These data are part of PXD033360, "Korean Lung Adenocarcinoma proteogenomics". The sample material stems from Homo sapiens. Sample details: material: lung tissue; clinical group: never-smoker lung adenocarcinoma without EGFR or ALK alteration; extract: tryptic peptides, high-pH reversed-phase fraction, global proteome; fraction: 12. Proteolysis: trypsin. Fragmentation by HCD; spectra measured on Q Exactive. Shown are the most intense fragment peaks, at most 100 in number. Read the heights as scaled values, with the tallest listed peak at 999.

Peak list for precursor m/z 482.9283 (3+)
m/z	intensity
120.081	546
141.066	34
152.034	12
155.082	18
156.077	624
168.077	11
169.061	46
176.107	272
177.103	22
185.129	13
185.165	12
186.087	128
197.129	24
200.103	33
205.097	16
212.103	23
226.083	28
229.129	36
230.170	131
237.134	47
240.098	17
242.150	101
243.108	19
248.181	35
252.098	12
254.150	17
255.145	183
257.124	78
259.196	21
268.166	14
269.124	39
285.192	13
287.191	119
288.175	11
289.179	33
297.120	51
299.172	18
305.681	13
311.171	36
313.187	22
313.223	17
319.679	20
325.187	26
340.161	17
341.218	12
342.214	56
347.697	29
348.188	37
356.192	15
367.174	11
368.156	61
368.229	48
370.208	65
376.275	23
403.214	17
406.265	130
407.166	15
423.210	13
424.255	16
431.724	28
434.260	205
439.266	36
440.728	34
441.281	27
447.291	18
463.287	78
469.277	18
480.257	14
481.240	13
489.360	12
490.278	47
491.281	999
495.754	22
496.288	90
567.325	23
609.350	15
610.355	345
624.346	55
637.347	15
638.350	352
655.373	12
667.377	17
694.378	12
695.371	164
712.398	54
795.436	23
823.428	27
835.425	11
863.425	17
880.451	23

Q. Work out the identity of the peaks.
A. {"y1": 156.077, "y2": 255.145, "y3": 368.229, "y4": 439.266, "y5": 496.288, "y6": 567.325, "y7": 624.346, "b1": 287.191, "b2": 434.260, "b3": 491.281, "b4": 638.350, "b5": 695.371, "b6": 823.428, "b7": 880.451, "y2-H2O": 237.134, "b7-NH3": 863.425, "a1": 259.196, "a2": 406.265, "a3": 463.287, "a4": 610.355, "a5": 667.377, "a6": 795.436, "int FG-CO": 177.103, "int AL": 185.129, "int GQ": 186.087, "int AGA": 200.103, "int FG": 205.097, "int GAL": 242.150, "int GQG": 243.108, "int QGA": 257.124, "int AGAL": 313.187, "int GALV": 341.218, "imm(F)": 120.081, "tag ion": 230.170}

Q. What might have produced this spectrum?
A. (tmt)-GFGFGQGAGALVH [0.99]

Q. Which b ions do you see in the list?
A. b1, b2, b3, b4, b5, b6 and b7.

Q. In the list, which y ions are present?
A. y1, y2, y3, y4, y5, y6 and y7.

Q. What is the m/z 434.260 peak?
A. Peak at m/z 434.260, assigned b2: the first 2 residues (GF), charge 1+.